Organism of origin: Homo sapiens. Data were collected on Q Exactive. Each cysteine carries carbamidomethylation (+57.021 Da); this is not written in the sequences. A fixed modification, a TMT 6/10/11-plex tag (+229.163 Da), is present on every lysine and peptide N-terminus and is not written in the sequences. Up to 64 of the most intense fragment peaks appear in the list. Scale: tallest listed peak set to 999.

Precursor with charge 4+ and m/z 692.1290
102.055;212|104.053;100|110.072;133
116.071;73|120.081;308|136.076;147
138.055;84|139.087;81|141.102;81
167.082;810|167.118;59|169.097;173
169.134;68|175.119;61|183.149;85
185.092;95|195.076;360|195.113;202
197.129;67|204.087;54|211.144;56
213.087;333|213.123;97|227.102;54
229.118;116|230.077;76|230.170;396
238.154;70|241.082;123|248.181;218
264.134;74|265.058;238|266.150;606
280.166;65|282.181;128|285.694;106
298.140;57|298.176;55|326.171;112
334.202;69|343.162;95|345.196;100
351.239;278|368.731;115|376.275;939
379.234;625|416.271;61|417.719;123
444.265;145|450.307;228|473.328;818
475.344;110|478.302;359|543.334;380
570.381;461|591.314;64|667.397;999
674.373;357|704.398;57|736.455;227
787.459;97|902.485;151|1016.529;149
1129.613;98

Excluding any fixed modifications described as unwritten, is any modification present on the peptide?
Yep: phosphorylation on S18.

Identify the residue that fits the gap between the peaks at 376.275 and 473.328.
The spacing comes out at 97.053. That corresponds to proline (P), residue mass 97.053.

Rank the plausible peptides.
1. DVVMLDNLPDLPPALVPS[Phospho]PPK	almost certain, 99%

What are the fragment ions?
104.053 [Imm-M]; 230.170 [whole tag]; 266.150 [internal PPA]; 282.181 [internal PAL]; 285.694 [y3^2]; 326.171 [internal LPD]; 343.162 [internal LDN]; 345.196 [b1]; 368.731 [y5-98^2]; 376.275 [y1]; 379.234 [internal LPPA]; 416.271 [a2]; 417.719 [y5^2]; 444.265 [b2]; 473.328 [y2]; 478.302 [internal PPALV]; 543.334 [b3]; 570.381 [y3]; 591.314 [internal PDLPPA]; 674.373 [b4]; 704.398 [y11-17^2]; 736.455 [y5-98]; 787.459 [b5]; 902.485 [b6]; 1016.529 [b7]; 1129.613 [b8]

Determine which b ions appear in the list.
b1, b2, b3, b4, b5, b6, b7 and b8.